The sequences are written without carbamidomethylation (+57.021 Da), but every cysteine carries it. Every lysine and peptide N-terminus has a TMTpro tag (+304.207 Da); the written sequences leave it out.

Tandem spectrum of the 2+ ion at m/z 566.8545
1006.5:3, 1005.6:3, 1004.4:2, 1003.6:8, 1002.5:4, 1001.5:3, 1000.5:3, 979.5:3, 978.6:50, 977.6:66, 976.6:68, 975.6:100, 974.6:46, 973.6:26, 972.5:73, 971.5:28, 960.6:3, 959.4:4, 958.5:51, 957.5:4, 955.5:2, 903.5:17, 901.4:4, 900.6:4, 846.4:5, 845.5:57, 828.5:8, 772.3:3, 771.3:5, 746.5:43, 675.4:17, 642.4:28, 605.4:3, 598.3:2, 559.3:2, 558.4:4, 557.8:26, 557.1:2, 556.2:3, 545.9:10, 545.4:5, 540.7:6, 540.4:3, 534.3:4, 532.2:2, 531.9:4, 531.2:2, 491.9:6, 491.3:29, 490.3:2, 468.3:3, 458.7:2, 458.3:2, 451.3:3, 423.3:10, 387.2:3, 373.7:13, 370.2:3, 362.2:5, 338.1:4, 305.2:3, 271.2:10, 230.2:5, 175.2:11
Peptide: GEALAVLR
ID confidence: very high
Monoisotopic mass: 1131.6936 Da
Bond coverage: 6 of 7
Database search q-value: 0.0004
Organism: Streptomyces formicae
Measured neutral mass: 1131.694 Da
Order not shown by the fragments: A3-L4
Interpreted peaks: {"845.5": "b6", "958.5": "b7", "746.5": "b5", "491.3": "b2", "642.4": "y6", "557.8": "precursor-H2O 2+", "675.4": "b4", "175.2": "y1", "271.2": "y2-NH3", "362.2": "b1", "846.4": "b6 isotope", "534.3": "a3", "959.4": "b7 isotope", "370.2": "y3-NH3", "387.2": "y3", "458.3": "y4"}

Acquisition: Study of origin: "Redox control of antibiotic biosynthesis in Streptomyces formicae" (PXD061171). The biological material was derived from Streptomyces formicae. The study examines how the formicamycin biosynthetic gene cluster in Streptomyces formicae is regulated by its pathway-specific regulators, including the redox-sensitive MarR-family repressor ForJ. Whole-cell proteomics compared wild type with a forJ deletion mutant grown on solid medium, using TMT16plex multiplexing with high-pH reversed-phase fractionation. Experimental condition: material: whole-cell biomass; medium: SFM agar; time: 5 days growth. Digestion of the proteins employed trypsin. Tandem mass spectra were obtained on Orbitrap Eclipse by means of CID fragmentation. The fragment scans are low resolution (about ±0.5 m/z).